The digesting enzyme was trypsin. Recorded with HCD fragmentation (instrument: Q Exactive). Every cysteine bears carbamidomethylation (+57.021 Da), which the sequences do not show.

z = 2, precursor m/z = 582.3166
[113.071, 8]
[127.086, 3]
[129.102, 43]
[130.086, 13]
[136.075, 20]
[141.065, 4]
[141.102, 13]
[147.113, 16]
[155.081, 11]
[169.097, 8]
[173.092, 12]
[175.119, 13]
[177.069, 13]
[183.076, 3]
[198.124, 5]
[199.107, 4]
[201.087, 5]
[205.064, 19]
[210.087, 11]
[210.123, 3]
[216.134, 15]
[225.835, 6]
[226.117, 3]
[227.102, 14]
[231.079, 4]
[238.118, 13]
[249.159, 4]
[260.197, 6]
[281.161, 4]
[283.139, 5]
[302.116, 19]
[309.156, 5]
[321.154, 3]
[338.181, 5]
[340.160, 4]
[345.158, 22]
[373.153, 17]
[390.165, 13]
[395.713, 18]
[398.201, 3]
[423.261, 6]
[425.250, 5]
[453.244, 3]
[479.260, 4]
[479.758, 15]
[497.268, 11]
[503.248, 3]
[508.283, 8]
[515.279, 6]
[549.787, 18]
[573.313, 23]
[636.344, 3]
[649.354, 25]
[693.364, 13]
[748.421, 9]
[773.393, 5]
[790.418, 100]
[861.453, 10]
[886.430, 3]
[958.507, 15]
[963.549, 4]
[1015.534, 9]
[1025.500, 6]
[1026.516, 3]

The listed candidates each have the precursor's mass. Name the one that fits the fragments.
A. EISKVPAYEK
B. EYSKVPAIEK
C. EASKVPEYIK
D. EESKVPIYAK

Best fit: C

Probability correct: 99%
Peak labels: 129.102: y1-H2O+; 649.354: y5+; 573.313: precursor-H2O++; 136.075: imm(Y); 147.113: y1+; 390.165: internal PEY; 130.086: y1-NH3+; 173.092: a2+; 497.268: b5-H2O+; 748.421: y6+; 515.279: b5+; 423.261: y3+; 260.197: y2+; 201.087: b2+; 963.549: y8+; 183.076: b2-H2O+; 886.430: b8-H2O+; 503.248: internal PEYI; 398.201: b4-H2O+